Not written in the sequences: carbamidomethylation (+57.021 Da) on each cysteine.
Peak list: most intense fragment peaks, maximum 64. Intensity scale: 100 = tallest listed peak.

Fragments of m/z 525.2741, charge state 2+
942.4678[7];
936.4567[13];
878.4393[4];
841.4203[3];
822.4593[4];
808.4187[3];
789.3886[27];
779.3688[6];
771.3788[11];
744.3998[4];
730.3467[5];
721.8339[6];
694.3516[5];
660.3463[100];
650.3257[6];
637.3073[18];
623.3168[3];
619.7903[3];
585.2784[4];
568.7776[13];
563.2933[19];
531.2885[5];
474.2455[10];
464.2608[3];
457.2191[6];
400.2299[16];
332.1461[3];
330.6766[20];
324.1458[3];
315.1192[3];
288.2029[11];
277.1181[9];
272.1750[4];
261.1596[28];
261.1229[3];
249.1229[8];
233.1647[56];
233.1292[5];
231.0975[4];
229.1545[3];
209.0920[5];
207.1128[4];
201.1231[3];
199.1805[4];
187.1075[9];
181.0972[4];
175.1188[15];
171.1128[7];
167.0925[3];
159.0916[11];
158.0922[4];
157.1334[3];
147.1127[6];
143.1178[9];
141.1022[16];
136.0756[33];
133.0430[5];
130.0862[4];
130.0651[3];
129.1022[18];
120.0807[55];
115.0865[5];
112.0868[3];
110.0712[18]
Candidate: IFEPYGRPA (confident)
PTMs: none | Molecular formula: C50H72N12O13 | Error: -0.5 ppm | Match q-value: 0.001 | Protein match: Retinal-specific phospholipid-transporting ATPase ABCA4 (ABCA4, F1MWM0) | Cleavage: one end was not made by the enzyme | Order not fixed by the main ion series: G6-R7, P8-A9
Assigned peaks:
187.11 → y2
400.23 → y4
563.29 → y5
660.35 → y6
330.68 → y6++
789.39 → y7
936.46 → y8
261.16 → b2
771.38 → y7-H2O
233.16 → a2
233.13 → int PY-CO
249.12 → int FE-CO
261.12 → int PY
277.12 → int FE
474.25 → int PYGR
112.09 → imm. R-NH3
120.08 → imm. F
136.08 → imm. Y

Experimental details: The sample derives from Bos taurus. The sample was digested using trypsin. These are HCD spectra acquired on Orbitrap Exploris 480.